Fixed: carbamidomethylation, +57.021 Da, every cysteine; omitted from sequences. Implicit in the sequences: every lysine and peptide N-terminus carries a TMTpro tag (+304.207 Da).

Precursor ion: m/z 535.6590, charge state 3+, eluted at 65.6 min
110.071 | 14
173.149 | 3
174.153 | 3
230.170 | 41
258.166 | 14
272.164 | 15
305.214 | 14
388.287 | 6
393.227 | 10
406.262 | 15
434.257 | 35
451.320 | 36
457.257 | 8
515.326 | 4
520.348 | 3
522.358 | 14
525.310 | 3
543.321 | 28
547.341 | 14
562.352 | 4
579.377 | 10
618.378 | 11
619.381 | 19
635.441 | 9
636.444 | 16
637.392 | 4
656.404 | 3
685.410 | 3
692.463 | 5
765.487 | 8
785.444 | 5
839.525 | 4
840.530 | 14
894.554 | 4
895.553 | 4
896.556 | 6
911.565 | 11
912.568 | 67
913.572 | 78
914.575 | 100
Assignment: THIEQIQK (secure)
Molecular formula: C59[13C]14H123N15[15N]4O20
Precursor mass error: +0.6 ppm
Intensity explained: 26%
Bonds covered: 7 of 7
From protein: Protein SCAF11 (SCAF11, Q99590)
Protein positions: 700-707
Taxon: Homo sapiens
Neutral mass: 1603.955 Da
Order not fixed by the main ion series: none
Labelled peaks:
451.32	y1
543.32	b2
406.26	b1
272.16	b2²⁺
305.21	intact tag
110.07	imm(H)
579.38	y2
393.23	b4²⁺
457.26	b5²⁺
692.46	y3
785.44	b4
562.35	y2-NH3
515.33	a2
525.31	b2-H2O
656.40	b3

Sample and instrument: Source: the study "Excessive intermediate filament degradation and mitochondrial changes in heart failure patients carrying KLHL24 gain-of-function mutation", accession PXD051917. Derived from Homo sapiens. Protease for the digest: trypsin. MS instrument: Orbitrap Exploris 480 | fragmentation: HCD.